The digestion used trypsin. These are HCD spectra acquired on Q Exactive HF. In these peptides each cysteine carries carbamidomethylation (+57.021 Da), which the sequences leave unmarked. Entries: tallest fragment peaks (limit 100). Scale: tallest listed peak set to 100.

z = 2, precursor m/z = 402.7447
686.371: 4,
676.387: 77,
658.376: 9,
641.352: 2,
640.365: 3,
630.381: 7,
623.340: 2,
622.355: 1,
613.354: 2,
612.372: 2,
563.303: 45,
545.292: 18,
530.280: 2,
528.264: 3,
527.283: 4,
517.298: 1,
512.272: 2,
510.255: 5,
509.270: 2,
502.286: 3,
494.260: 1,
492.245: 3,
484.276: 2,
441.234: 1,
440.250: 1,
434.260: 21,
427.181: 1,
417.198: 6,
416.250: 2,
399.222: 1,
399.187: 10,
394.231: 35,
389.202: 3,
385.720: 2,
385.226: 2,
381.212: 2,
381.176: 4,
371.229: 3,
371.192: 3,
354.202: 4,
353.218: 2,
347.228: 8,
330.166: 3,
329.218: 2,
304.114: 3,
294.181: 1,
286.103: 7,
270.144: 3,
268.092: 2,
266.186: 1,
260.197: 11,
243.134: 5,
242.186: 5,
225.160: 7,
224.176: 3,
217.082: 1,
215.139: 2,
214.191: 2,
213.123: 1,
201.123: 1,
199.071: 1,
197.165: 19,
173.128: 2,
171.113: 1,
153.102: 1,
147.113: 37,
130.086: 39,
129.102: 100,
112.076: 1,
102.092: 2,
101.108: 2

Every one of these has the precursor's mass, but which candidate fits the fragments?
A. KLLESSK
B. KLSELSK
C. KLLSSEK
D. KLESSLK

Which one? D, KLESSLK. b and y ions that find a matching peak: 5 for A, 7 for B, 5 for C and 10 for D.

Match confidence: confident
Assignments: a1 (101.108) | y1-18 (129.102) | y1-17 (130.086) | y1 (147.113) | internal SL-28 (173.128) | internal ES-18 (199.071) | internal SL (201.123) | a2 (214.191) | internal LE-28 (215.139) | internal ES (217.082) | b2-18 (224.176) | b2-17 (225.160) | b2 (242.186) | internal LE (243.134) | y2 (260.197) | internal ESS-18 (286.103) | internal ESS (304.114) | y3-18 (329.218) | internal LES (330.166) | y3 (347.228) | b3-18 (353.218) | b3-17 (354.202) | b3 (371.229) | prec-17^2 (394.231) | y4-18 (416.250) | internal LESS (417.198) | y4 (434.260) | b4-18 (440.250) | b4-17 (441.234) | a5 (517.298) | b5-18 (527.283) | b5-17 (528.264) | b5 (545.292) | y5 (563.303) | a6 (630.381) | b6-18 (640.365) | b6-17 (641.352) | b6 (658.376) | y6 (676.387)